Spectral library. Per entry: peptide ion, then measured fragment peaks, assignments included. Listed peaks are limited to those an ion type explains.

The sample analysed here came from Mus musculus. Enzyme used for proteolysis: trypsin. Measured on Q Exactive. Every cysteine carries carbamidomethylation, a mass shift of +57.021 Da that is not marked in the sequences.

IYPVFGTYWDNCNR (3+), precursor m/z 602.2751
158.092	2	y1-NH3
159.092	74	Imm-W
169.134	57	internal PV-CO
175.119	12	y1
197.128	36	internal PV
205.097	3	internal FG
230.077	2	internal DN
249.160	60	a2
261.123	2	internal YP
272.135	4	y2-NH3
277.155	20	b2
288.134	8	internal FGT-H2O
289.162	7	y2
306.146	3	internal FGT
344.197	13	internal PVF
360.192	5	internal YPV
374.208	3	b3
401.219	8	internal PVFG
424.160	15	y6-NH3++
432.168	6	y3-NH3
449.191	19	y3
451.200	6	internal TYW
473.278	2	b4
502.266	9	internal PVFGT
546.206	11	y4-NH3
563.235	74	y4
660.255	2	y5-H2O
661.238	14	y5-NH3
665.325	9	internal PVFGTY
677.370	2	b6
678.261	100	y5
760.398	3	b7-H2O
778.419	2	b7
847.312	9	y6-NH3
864.340	67	y6
1027.406	17	y7
1128.442	9	y8
1168.458	6	y9-NH3
1185.468	17	y9
1314.539	6	y10-H2O
1315.534	7	y10-NH3
1332.542	26	y10
1431.596	8	y11
Probability correct: 99%

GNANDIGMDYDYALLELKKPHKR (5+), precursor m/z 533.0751
155.045	8	b2-NH3
161.074	21	internal GM-CO
172.072	23	b2
175.119	26	y1
186.087	8	internal NA
189.069	13	internal GM
243.108	8	b3
243.134	10	internal LE
251.102	100	internal DY-CO
279.097	35	internal DY
301.114	12	internal AND
304.096	11	internal GMD
350.134	16	internal DYA
394.124	21	internal DYD
453.806	11	y7++
455.151	19	b5-NH3
472.177	23	b5
518.325	11	y8++
537.325	74	y4
574.865	36	y9++
625.258	9	b7-NH3
631.408	38	y10++
665.418	25	y5
666.925	59	y11++
748.458	41	y12++
793.513	22	y6
805.973	56	y13++
887.500	13	y14++
888.004	25	y14++ isotope
906.595	23	y7
945.011	25	y15++
945.520	43	y15++ isotope
1035.641	16	y8
1148.733	12	y9
1261.820	8	y10
Probability correct: 99%

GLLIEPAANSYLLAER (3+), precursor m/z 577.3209
158.092	3	y1-NH3
169.097	24	internal PA
171.113	29	b2
175.119	43	y1
186.087	5	internal AN
199.181	46	internal LL-CO
201.087	5	internal AE
215.140	9	internal IE-CO
227.176	21	internal LL
240.135	13	internal PAA
243.134	10	internal IE
255.110	4	internal ANS-H2O
273.120	6	internal ANS
284.197	50	b3
287.135	6	y2-NH3
304.162	12	y2
354.177	12	internal PAAN
358.173	10	y3-NH3
375.199	50	y3
397.283	5	b4
441.210	10	internal PAANS
488.283	95	y4
594.312	8	y11-NH3++
601.367	100	y5
602.819	14	y11++
764.431	41	y6
851.464	40	y7
947.497	6	y8-H2O
965.504	33	y8
1019.525	10	y9-NH3
1036.543	30	y9
1090.555	8	y10-NH3
1107.579	17	y10
1187.601	5	y11-NH3
1204.631	20	y11
Probability correct: 99%